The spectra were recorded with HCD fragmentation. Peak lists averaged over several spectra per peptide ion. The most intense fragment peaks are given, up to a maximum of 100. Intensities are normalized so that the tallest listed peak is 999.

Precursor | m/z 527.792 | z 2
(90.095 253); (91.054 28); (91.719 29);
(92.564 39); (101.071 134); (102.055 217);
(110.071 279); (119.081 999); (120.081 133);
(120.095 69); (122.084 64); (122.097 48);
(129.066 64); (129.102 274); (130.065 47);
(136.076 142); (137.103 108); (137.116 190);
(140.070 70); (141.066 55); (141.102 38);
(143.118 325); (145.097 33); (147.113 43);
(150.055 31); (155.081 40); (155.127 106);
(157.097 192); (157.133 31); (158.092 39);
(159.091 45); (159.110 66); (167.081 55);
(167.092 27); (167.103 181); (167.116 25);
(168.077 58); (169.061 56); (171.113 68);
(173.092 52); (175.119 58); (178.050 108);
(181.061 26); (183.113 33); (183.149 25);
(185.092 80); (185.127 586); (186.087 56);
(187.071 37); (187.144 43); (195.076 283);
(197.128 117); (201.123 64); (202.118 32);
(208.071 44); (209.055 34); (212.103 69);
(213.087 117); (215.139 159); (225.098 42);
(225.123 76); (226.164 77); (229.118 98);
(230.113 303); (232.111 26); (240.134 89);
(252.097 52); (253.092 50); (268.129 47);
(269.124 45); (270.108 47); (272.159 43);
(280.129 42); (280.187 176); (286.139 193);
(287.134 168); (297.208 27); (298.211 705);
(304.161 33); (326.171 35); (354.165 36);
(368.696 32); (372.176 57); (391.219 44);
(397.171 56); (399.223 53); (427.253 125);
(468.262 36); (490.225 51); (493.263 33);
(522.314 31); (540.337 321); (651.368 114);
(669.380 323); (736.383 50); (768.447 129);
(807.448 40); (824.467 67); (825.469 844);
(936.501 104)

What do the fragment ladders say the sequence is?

Precursor record: m/z 527.792 | charge 2+ | neutral mass 1053.569 Da.

y ions read from the C-terminal end; the starting point is water plus a proton (19.018):
y1 185.127: +166.109 = R(+10.01)
y2 298.211: +113.084 = L/I
y3 427.253: +129.042 = E
y4 540.337: +113.084 = L/I
y5 669.380: +129.043 = E
y6 768.447: +99.067 = V
y7 825.469: +57.022 = G
What remains between the final y ion and the whole peptide (MH+)? 229.11 = possibly Q + T

Stepping through the b ions from the N-terminus, beginning from a proton (1.007):
b2 230.113: +229.106 = possibly Q + T
b3 287.134: +57.021 = G

Reading, N- to C-terminus: [gap 229.106]GVELELR[Label:13C(6)15N(4)] (unresolved stretches are given as masses). Mass does not tell L from I, so L stands for either.

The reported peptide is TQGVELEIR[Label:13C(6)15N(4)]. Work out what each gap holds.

Gap 229.106 -> TQ (229.106)
The peptide's calculated mass is 1053.569 Da.

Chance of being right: 99%
Fragment matches: 825.47 = y7 | 298.21 = y2 | 185.13 = y1 | 669.38 = y5 | 540.34 = y4 | 230.11 = b2 | 102.06 = immonium E | 286.14 = internal-GVE | 287.13 = b3 | 101.07 = immonium Q | 768.45 = y6 | 427.25 = y3 | 213.09 = b2-17 | 651.37 = y5-18 | 936.50 = y8-17 | 212.10 = b2-18 | 372.18 = internal-ELE | 399.22 = internal-GVEL | 270.11 = b3-17 | 268.13 = internal-GVE-18 | 269.12 = b3-18 | 354.17 = internal-ELE-18 | 468.26 = y8-18^2 | 202.12 = a2 | 167.12 = y1-18